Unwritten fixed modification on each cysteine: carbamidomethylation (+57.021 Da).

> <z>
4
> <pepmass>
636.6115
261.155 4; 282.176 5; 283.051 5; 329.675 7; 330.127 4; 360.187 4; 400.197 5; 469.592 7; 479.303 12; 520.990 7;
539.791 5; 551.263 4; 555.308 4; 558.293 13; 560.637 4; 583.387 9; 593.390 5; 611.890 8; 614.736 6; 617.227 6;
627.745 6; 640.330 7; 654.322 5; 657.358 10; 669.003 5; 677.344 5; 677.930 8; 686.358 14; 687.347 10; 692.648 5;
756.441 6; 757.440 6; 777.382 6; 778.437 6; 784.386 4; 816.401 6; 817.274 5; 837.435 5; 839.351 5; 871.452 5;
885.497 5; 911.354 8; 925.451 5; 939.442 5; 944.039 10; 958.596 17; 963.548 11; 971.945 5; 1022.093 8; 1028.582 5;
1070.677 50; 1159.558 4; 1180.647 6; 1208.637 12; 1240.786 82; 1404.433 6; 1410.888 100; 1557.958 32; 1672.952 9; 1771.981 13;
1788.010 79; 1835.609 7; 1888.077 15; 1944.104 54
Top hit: IVSSNVGVDDFGLGILLASKQVRR
P(correct): 0.90
Not ruled out: n/a
Modified residues: none | Share of listed intensity explained: 62% | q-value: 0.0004 | Measured neutral mass: 2542.417 Da | Order not shown by the fragments: I1-N5, G12-L13, G14-I15, A18-R24
Fragment assignments: 1410.888 -> y13 | 1240.786 -> y11 | 1788.010 -> y16 | 1944.104 -> y18 | 1070.677 -> y9 | 1557.958 -> y14 | 479.303 -> y8(2+) | 963.548 -> y18-H2O(2+) | 657.358 -> b7 | 944.039 -> y17(2+) | 583.387 -> y10-H2O(2+) | 1022.093 -> y19(2+) | 611.890 -> y11-H2O(2+) | 640.330 -> b7-NH3 | 756.441 -> y6-NH3 | 871.452 -> b9 | 282.176 -> y7(3+) | 885.497 -> y16-H2O(2+) | 330.127 -> VDD internal

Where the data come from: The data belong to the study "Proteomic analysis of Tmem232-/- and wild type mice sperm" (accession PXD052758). The sample material stems from Mus musculus. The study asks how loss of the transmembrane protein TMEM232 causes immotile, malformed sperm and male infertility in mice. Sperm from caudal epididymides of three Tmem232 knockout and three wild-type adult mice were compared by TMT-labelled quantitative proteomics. Sample details: material: sperm from caudal epididymis; time: 8 weeks old; multiplexed genotypes: Tmem232 knockout and wild type. The digest was prepared with trypsin. Source instrument: timsTOF Pro. Fragment peaks have been charge-reduced to 1+ wherever their charge could be determined.